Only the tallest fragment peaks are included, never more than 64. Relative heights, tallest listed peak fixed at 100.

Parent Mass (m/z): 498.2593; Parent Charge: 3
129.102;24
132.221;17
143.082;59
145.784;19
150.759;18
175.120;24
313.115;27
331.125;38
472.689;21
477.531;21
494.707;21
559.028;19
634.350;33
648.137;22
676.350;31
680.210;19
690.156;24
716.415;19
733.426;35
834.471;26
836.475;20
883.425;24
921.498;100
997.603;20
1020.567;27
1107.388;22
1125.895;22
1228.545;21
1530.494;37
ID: AADGSAVSTVTKTER (confident)
Modifications: none | Chemical formula: C60H105N19O25 | Precursor error: +2.1 ppm | Protein: Smoothelin (SMTN, P53814) | Location: 657-671 | Protein's organism: Homo sapiens | Stretches of unproven order: D3-A6, T11-E14
Labelled peaks: 143.082 b2+, 175.120 y1+, 331.125 int(ADGS), 634.350 y5+, 733.426 y6+, 834.471 y7+, 921.498 y8+, 1020.567 y9+

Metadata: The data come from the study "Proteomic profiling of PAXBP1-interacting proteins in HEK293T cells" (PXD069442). The sample analysed here came from Homo sapiens. Cleavage enzyme: trypsin. Setup: Orbitrap Fusion, HCD.